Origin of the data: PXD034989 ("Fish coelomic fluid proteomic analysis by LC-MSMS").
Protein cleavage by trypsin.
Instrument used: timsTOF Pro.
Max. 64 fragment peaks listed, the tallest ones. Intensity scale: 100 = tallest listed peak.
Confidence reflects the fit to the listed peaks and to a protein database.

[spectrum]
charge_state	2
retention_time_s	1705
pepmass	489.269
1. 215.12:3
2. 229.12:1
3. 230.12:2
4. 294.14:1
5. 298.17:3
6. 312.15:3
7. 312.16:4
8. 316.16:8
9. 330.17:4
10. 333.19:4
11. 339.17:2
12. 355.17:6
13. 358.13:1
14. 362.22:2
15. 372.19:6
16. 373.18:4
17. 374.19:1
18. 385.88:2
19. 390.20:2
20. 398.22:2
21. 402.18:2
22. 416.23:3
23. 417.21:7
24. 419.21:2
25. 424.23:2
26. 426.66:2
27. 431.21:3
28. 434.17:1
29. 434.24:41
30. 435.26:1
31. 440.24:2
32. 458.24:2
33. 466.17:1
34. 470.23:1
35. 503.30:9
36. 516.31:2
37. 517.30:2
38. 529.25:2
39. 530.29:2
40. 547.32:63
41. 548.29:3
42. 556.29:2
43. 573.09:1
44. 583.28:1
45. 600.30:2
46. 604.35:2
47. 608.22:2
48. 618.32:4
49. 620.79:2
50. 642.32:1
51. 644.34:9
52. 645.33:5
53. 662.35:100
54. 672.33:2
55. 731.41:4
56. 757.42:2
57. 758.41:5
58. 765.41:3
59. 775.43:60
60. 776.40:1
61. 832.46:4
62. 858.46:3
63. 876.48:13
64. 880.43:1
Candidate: TTLDITTGR
Confidence in the match: 99%
Theoretical neutral mass: 976.5189 Da | Intensity explained: 75% | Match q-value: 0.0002 | Measured neutral mass: 976.523 Da | Stretches of unproven order: T7-R9
Annotation:
- y3, 333.19
- y4, 434.24
- y5, 547.32
- y6, 662.35
- y7, 775.43
- y8, 876.48
- b4, 431.21
- y3-NH3, 316.16
- y4-H2O, 416.23
- y4-NH3, 417.21
- y5-NH3, 530.29
- y6-H2O, 644.34
- y7-H2O, 757.42
- y7-NH3, 758.41
- b3-H2O, 298.17
- LD internal, 229.12
- TLD-H2O internal, 312.16
- TLD internal, 330.17